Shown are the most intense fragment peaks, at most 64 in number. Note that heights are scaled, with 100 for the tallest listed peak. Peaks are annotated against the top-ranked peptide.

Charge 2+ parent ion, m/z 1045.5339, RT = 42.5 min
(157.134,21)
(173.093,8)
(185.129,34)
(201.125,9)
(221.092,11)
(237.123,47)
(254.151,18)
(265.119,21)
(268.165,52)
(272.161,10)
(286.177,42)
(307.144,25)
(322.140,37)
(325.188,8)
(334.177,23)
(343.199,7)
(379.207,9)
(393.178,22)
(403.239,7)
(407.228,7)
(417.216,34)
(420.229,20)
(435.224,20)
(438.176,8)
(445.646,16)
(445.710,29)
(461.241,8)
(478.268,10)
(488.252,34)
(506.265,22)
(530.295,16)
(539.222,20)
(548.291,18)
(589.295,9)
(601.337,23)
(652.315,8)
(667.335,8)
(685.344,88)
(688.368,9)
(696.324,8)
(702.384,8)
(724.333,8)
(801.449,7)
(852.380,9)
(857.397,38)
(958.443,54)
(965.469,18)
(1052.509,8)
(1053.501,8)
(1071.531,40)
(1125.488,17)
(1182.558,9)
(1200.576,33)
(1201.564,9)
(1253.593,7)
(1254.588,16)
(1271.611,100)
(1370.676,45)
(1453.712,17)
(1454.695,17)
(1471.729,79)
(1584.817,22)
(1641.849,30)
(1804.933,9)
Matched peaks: [(307.144, "y2+ +C(cam)K"), (420.229, "y3+ +L"), (548.291, "y4+ +Q"), (685.344, "y5+ +H"), (857.397, "y7+ +GD"), (958.443, "y8+ +T"), (1071.531, "y9+ +L"), (1200.576, "y10+ +E"), (1271.611, "y11+ +A"), (1370.676, "y12+ +V"), (1471.729, "y13+ +T"), (1584.817, "y14+ +I"), (1641.849, "y15+ +G"), (185.129, "b2+ +LA"), (286.177, "b3+ +T"), (506.265, "b5+ +YG"), (1182.558, "y10-H2O+"), (1253.593, "y11-H2O+"), (1254.588, "y11-NH3+"), (1453.712, "y13-H2O+"), (1454.695, "y13-NH3+"), (268.165, "b3-H2O+"), (488.252, "b5-H2O+"), (601.337, "b6-H2O+"), (702.384, "b7-H2O+"), (801.449, "b8-H2O+"), (157.134, "a2+"), (478.268, "a5+"), (173.093, "int AT"), (201.125, "int TV"), (221.092, "int YG"), (237.123, "int TY-CO"), (254.151, "int GIT-H2O"), (265.119, "int TY"), (272.161, "int GIT"), (322.140, "int TYG"), (334.177, "int YGI"), (379.207, "int HQL"), (393.178, "int ATYG"), (435.224, "int TYGI"), (438.176, "int GDHQ")]
Leading candidate: LATYGITVAELTGDHQLC(cam)K - 0.99
Modifications: carbamidomethylation on C18; Chemical formula: C91H148N24O30S; Precursor error: +0.9 ppm; Explained intensity: 80%; Cleavages seen: 15 of 18; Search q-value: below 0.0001; Species: Homo sapiens; Order not fixed by the main ion series: L1-A2, G13-D14, C18-K19

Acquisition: Material from Homo sapiens was analysed. Sample conditions: strain: Flp-In T-REx HEK293; material: cell lysate; genotype: stable expression of EGFP-CALCOCO1; treatment: bait: EGFP-CALCOCO1; extract: GFP immunoprecipitate. The digest was prepared with trypsin. The fragmentation method was HCD, and the measurements were made on Q Exactive.